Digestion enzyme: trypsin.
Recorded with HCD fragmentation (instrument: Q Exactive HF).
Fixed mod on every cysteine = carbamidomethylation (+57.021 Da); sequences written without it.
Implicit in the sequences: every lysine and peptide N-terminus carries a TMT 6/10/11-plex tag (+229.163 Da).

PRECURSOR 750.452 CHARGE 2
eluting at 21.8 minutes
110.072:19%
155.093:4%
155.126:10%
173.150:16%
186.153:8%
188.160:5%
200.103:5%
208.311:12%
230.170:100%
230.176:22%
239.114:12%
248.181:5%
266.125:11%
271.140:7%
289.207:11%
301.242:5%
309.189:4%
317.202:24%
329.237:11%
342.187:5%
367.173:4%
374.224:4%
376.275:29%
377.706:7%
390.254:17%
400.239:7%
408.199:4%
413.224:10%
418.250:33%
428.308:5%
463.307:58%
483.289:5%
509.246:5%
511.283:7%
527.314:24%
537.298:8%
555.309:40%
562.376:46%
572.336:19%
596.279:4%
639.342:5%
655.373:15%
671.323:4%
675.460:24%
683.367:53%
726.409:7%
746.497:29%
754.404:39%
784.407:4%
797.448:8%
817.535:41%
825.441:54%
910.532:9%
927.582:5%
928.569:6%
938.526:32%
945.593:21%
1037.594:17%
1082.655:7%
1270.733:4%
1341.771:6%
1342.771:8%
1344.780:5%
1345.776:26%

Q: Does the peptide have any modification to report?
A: No.

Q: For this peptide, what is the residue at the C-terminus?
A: That is lysine (K).

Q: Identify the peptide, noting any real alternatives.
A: STHQAAIVSK 99%

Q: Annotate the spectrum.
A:
- whole tag, 230.170
- y2, 463.307
- b6, 825.441
- b4, 683.367
- y3, 562.376
- y6, 817.535
- b3, 555.309
- b5, 754.404
- b2, 418.250
- b7, 938.526
- y5, 746.497
- y1, 376.275
- b1, 317.202
- a3, 527.314
- y4, 675.460
- y7, 945.593
- Imm-H, 110.072
- a2, 390.254
- b8, 1037.594
- a4, 655.373
- int(TH), 239.114
- int(HQ), 266.125
- a1, 289.207
- b6++, 413.224
- a7, 910.532
- b3-H2O, 537.298
- a6, 797.448
- a5, 726.409
- int(QAA), 271.140
- b2-H2O, 400.239
- b5++, 377.706
- y8, 1082.655
- y7-NH3, 928.569
- y7-H2O, 927.582
- int(QA), 200.103
- int(HQAA), 408.199
- int(THQ), 367.173